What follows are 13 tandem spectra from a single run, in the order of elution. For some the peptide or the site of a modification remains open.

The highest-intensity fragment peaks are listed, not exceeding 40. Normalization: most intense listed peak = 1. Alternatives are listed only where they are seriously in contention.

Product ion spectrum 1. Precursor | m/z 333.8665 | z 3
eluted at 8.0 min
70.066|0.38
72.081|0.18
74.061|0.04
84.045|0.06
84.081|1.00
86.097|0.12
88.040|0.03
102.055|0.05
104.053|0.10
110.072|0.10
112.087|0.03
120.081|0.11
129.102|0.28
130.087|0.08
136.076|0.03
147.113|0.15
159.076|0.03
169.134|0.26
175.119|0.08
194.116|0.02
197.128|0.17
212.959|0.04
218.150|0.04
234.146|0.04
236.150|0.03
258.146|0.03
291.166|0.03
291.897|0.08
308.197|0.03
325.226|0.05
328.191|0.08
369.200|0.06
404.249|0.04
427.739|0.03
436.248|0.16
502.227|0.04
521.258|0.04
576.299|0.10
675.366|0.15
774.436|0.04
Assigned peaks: 147.11 y1 +K | 74.06 y1^2+ | 404.25 y3 +KE | 576.30 y5 +GN[Deamidated] | 675.37 y6 +V | 774.44 y7 +V | 436.25 y8^2+ +P | 291.17 y8^3+ | 325.23 b3 +KPV | 129.10 y1-H2O | 130.09 y1-NH3 | 258.15 y2-H2O | 194.12 y3-NH3^2+ | 427.74 y8-NH3^2+ | 308.20 b3-NH3 | 328.19 precursor-NH3^3+ | 70.07 P immonium | 72.08 V immonium | 84.05 E-H2O immonium | 84.08 K-NH3 immonium | 102.06 E immonium
Potential peptides:
1. KPVVGN[Deamidated]KEK - highly likely
Mods: deamidation on N6
Chemical formula: C44H78N12O14
Calculated mass: 998.5760 Da
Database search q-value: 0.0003

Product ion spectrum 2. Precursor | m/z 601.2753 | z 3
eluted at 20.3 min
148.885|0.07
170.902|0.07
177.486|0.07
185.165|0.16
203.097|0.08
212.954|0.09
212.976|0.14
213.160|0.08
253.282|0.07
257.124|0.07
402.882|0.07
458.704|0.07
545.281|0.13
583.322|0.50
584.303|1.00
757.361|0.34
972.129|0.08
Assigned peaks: 757.36 y12^2+ | 545.28 b4
Potential peptides:
1. TWKEM[Oxidation]RATQEDFDK isolated at M+1 - less likely
2. LVAGEM[Oxidation]GQNEPDQGGQR - less likely
More than one sequence is compatible with the scan.

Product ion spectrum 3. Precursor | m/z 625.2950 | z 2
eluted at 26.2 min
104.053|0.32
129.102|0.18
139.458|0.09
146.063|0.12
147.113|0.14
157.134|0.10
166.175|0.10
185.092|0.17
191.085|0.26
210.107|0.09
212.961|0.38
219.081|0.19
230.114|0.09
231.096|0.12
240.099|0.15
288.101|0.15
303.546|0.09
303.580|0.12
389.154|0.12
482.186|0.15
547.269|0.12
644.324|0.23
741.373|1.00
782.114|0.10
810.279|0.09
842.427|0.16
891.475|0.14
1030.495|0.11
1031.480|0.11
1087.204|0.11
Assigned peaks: 147.11 y1 +K | 547.27 y5 | 644.32 y6 +P | 741.37 y7 +P | 842.43 y8 +T | 1030.50 y10 +ST | 219.08 b2 +MS | 129.10 y1-H2O | 288.10 b3-H2O | 389.15 b4-H2O | 191.09 a2 | 482.19 int PPGDD | 104.05 M immonium
Potential peptides:
1. MSSTTPPGDDIK isolated at M+1 - almost certain
Mods: none
Chemical formula: C51H85N13O21S
Calculated mass: 1247.5704 Da
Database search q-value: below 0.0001
Protein match: Dedicator of cytokinesis 5 (DOCK5, A0A3Q1MC59)

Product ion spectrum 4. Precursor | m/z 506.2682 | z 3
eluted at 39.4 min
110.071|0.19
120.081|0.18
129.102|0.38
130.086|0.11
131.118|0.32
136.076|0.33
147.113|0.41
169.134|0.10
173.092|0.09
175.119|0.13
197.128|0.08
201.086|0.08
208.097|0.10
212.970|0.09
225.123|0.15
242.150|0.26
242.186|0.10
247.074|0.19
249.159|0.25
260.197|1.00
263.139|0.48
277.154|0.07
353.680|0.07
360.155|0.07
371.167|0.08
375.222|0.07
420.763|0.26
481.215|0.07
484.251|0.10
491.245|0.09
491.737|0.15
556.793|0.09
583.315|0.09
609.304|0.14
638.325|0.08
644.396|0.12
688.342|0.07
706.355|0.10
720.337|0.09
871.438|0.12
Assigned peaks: 263.14 y2 +PF | 871.44 y8 | 556.79 y10^2+ +LQ | 638.33 y11^2+ +Y | 242.15 b2 +LQ | 491.74 y9-NH3^2+ | 225.12 b2-NH3 | 491.25 b9-NH3^2+ | 110.07 H immonium | 120.08 F immonium | 136.08 Y immonium
Potential peptides:
1. LQYLQGSAHQKPF - highly likely
Mods: none
Chemical formula: C70H105N19O19
Calculated mass: 1515.7834 Da
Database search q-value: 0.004
Protein match: Coiled-coil domain-containing protein 22 (CCDC22, Q1RMI8)

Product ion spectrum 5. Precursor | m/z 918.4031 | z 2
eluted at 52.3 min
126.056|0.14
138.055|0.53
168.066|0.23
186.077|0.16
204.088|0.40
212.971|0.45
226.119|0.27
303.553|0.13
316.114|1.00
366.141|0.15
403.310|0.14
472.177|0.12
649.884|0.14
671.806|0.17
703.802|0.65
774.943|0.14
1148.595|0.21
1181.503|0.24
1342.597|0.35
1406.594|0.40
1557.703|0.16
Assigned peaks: 1181.50 y10 | 1406.59 y12 +PQ | 703.80 y12^2+ | 316.11 b3 +AED | 1342.60 y12-CH4SO | 671.81 y12-CH4SO^2+
Potential peptides:
1. AEDLPQMDDAVM[Oxidation]DNVR isolated at M+1 - less likely
2. AEDLPQM[Oxidation]DDAVMDNVR isolated at M+1 - less likely
The doubt is over which residue is modified.

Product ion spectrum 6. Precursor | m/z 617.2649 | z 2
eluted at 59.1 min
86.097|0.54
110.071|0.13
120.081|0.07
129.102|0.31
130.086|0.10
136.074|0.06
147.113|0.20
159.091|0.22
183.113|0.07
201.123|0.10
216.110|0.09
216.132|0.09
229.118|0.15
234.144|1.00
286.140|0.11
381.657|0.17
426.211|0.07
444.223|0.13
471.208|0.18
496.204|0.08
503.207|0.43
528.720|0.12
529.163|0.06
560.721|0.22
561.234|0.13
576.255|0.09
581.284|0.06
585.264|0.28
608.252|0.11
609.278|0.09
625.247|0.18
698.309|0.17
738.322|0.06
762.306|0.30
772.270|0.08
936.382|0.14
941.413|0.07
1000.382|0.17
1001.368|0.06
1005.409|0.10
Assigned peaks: 147.11 y1 +K | 234.14 y2 +S | 496.20 y4 +M[Oxidation]D | 625.25 y5 +E | 762.31 y6 +H | 381.66 y6^2+ | 1005.41 y8 +GW | 503.21 y8^2+ | 560.72 y9^2+ +D | 229.12 b2 +LD | 286.14 b3 +G | 609.28 b5 +WH | 738.32 b6 +E | 1000.38 b8 +M[Oxidation]D | 129.10 y1-H2O | 130.09 y1-NH3 | 216.13 y2-H2O | 698.31 y6-CH4SO | 941.41 y8-CH4SO | 471.21 y8-CH4SO^2+ | 528.72 y9-CH4SO^2+ | 936.38 b8-CH4SO | 201.12 a2 | 581.28 a5 | 585.26 precursor-CH4SO^2+ | 608.25 precursor-H2O^2+ | 86.10 L/I immonium | 110.07 H immonium | 159.09 W immonium
Potential peptides:
1. LDGWHEM[Oxidation]DSK - almost certain
Mods: oxidation on M7
Chemical formula: C52H76N14O19S
Calculated mass: 1232.5132 Da
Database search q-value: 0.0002

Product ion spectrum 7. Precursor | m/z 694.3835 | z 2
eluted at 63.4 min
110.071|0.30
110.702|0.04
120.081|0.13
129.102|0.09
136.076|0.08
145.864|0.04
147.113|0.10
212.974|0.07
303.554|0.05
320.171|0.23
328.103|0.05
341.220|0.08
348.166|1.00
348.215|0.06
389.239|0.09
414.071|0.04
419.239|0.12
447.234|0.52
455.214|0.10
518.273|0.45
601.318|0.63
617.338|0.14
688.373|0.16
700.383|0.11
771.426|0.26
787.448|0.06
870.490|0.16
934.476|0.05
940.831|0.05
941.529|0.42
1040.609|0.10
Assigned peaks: 147.11 y1 +K | 389.24 y3 +LE | 601.32 y5 +PD | 700.38 y6 +V | 771.43 y7 +A | 870.49 y8 +V | 941.53 y9 +A | 1040.61 y10 +V | 348.17 b3 +LN[Ammonia-loss]H | 447.23 b4 +V | 518.27 b5 +A | 617.34 b6 +V | 688.37 b7 +A | 787.45 b8 +V | 129.10 y1-H2O | 320.17 a3 | 419.24 a4 | 341.22 int VAVA | 455.21 int PDLE | 110.07 H immonium
Potential peptides:
1. LN[Ammonia-loss]HVAVAVPDLEK - more likely than not

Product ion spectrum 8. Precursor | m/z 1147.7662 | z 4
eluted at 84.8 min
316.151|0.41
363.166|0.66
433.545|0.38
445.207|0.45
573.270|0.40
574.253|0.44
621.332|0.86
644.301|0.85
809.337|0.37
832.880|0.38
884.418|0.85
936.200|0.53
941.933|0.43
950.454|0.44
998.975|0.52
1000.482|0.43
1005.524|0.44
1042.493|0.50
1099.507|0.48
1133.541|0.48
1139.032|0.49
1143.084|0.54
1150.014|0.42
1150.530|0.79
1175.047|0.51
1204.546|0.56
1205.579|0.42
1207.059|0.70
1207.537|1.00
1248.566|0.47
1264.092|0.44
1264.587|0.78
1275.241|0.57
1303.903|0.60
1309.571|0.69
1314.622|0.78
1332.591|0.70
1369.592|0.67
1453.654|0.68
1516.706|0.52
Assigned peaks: 621.33 y5 | 1133.54 y9 | 1248.57 y10 +D | 884.42 y14^2+ | 941.93 y15^2+ +D | 1099.51 y18^2+ +DSL | 1150.01 y19^2+ +T | 1207.54 y20^2+ +N[Deamidated] | 1264.09 y21^2+ +L | 1314.62 y22^2+ +T | 1275.24 y32^3+ | 1332.59 y34^3+ +AT | 316.15 b3 +EVS | 445.21 b4-H2O | 573.27 b5-H2O | 574.25 b5-NH3 | 644.30 b6-H2O | 363.17 int SFQ | 1264.59 y21^2+ isotope
Potential peptides:
1. EVSFQATGESDWKDTNYTLN[Deamidated]TDSLDWGLYDHLM[Oxidation]DFLADR isolated at M+2 - about even
2. EVSFQATGESDWKDTNYTLNTDSLDWGLYDHLM[Oxidation]DFLADR isolated at M+3 - less likely
3. EVSFQATGESDWKDTN[Deamidated]YTLNTDSLDWGLYDHLM[Oxidation]DFLADR isolated at M+2 - less likely
The 1 Da shift has two readings: isotope or deamidation.
Protein match: Complement component 1 Q subcomponent-binding protein, mitochondrial (C1QBP, Q3T0B6)

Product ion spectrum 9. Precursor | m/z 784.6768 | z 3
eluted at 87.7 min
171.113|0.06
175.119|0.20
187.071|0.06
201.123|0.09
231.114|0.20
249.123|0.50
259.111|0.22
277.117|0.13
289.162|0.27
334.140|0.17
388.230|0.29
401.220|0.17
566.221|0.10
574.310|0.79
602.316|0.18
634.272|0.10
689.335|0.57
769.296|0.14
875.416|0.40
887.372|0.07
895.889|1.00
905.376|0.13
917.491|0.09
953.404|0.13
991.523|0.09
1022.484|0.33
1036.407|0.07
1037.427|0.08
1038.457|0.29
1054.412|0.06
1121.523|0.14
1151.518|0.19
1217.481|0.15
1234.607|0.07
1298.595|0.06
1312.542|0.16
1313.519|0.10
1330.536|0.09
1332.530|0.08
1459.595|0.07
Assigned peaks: 175.12 y1 +R | 289.16 y3 +GG | 388.23 y4 +V | 574.31 y5 +W | 689.34 y6 +D | 875.42 y7 +W | 1022.48 y8 +F | 1151.52 y9 +E | 1298.60 y10 +F | 953.40 y15^2+ | 1038.46 y17^2+ +GI | 277.12 b2 +EF | 334.14 b3 +G | 1330.54 b11 | 259.11 b2-H2O | 566.22 b5-H2O | 905.38 b8-H2O | 1036.41 b9-H2O | 1313.52 b11-NH3 | 1459.60 b12-H2O | 249.12 a2 | 171.11 int GI
Potential peptides:
1. EFGIDPQNMFEFWDWVGGR plus a sodium ion in place of a proton (+21.982 Da), site not determined - highly likely
Protein match: Glucose-6-phosphate isomerase (GPI, Q3ZBD7)

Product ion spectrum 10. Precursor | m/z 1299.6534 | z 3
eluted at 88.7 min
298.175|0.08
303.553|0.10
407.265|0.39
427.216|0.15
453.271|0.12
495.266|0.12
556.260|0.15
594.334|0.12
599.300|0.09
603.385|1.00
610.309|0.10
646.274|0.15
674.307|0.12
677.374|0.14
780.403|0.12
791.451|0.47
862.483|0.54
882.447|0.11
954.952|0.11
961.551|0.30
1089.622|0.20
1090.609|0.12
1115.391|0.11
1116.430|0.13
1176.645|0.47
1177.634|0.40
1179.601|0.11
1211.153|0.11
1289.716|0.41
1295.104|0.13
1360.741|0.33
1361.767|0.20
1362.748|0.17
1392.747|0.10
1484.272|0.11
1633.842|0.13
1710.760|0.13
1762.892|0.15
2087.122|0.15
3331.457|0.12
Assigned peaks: none made
Potential peptides: unknown

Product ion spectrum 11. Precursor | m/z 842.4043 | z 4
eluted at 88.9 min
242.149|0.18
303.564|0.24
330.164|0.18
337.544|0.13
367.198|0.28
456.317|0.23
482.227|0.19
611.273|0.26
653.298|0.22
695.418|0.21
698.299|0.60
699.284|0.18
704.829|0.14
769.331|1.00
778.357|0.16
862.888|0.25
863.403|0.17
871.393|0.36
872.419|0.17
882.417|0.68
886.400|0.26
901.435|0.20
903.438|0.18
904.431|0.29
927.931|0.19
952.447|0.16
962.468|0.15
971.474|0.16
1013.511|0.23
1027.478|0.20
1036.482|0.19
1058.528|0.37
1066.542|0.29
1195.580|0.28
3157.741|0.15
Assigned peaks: 367.20 y3 +YGK | 482.23 y4 +D | 611.27 y5 +E | 698.30 y6 +S | 769.33 y7 +A | 882.42 y8 +L | 1066.54 y10 +AL | 1195.58 y11 +E | 1036.48 y18^2+ | 903.44 b8 | 704.83 b12^2+ | 778.36 b13^2+ +F | 871.39 b14^2+ +W | 927.93 b15^2+ +L | 971.47 b16^2+ +S | 886.40 b8-NH3 | 1013.51 b9-H2O | 862.89 b14-NH3^2+ | 962.47 b16-H2O^2+ | 1027.48 b17-NH3^2+ | 330.16 int LSE
Potential peptides:
1. QQNFNTGIKDFDFWLSEVEALLASEDYGK isolated at M+2 - almost certain
Mods: none
Chemical formula: C153H222N36O50
Calculated mass: 3363.5936 Da
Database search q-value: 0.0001
Protein match: Spectrin alpha chain, non-erythrocytic 1 (SPTAN1, A0A3Q1N827)

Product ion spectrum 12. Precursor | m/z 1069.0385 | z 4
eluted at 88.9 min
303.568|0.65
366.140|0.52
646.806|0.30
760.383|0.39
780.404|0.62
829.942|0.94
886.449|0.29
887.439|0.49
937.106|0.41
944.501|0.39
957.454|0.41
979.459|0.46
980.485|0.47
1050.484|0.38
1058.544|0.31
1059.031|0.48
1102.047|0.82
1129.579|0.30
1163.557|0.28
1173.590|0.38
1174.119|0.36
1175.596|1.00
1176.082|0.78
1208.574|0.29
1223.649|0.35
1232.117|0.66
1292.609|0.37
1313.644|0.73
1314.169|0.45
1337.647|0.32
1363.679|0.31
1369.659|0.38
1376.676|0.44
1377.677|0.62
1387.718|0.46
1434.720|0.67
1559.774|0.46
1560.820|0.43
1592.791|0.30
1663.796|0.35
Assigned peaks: 957.45 y8 | 1363.68 y12 | 780.40 y14^2+ +PV | 829.94 y15^2+ +V | 887.44 y16^2+ +D | 1058.54 y19^2+ +NDL | 1102.05 y20^2+ +S | 1175.60 y21^2+ +F | 1232.12 y22^2+ +L | 1313.64 y23^2+ +Y | 1377.68 y24^2+ +Q | 1050.48 b10 | 1163.56 b11 +L | 1292.61 b12 +E
Potential peptides:
1. FEITSTGDQALEILQYLFSNDLDVPVGHIVHTGMLNER isolated at M+1 - highly likely
Mods: none
Chemical formula: C190H295N49O61S
Calculated mass: 4271.1209 Da
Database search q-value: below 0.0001

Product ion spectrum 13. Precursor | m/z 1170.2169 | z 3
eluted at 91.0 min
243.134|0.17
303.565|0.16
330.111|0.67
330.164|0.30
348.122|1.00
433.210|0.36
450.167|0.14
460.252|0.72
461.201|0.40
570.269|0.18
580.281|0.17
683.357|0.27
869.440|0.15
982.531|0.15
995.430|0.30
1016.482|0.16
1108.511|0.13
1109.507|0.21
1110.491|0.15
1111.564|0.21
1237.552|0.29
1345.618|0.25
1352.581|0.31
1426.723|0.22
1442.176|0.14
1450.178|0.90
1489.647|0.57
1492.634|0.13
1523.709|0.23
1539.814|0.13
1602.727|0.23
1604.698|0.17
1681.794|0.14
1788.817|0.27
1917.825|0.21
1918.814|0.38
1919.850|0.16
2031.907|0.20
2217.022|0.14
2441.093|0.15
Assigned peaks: 460.25 y4 | 995.43 y9 | 1108.51 y10 +I | 1237.55 y11 +E | 1352.58 y12 +D | 1489.65 y13 +H | 1602.73 y14 +L | 1788.82 y15 +W | 1917.83 y16 +E | 2217.02 y18 +WL | 1450.18 y24^2+ | 1523.71 y25^2+ +F | 348.12 b3 +MSE | 461.20 b4 +I | 2441.09 y20-H2O | 330.11 b3-H2O | 433.21 a4 | 243.13 int EI | 330.16 int SEI | 683.36 int PLTEEL | 1109.51 y10 isotope | 1918.81 y16 isotope
Potential peptides:
1. MSEIFPLTEELWLEWLHDEISMAMDGLDR isolated at M+2 - highly likely
Mods: none
Chemical formula: C157H236N36O49S3
Calculated mass: 3505.6244 Da
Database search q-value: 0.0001
Protein match: Spliceosome associated factor 3, U4/U6 recycling protein (SART3, A0ABI0NTJ2)

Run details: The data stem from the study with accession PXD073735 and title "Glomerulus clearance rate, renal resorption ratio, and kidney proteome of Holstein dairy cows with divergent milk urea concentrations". organism=Bos taurus. The peptides result from digestion with trypsin. The data come from Q Exactive HF.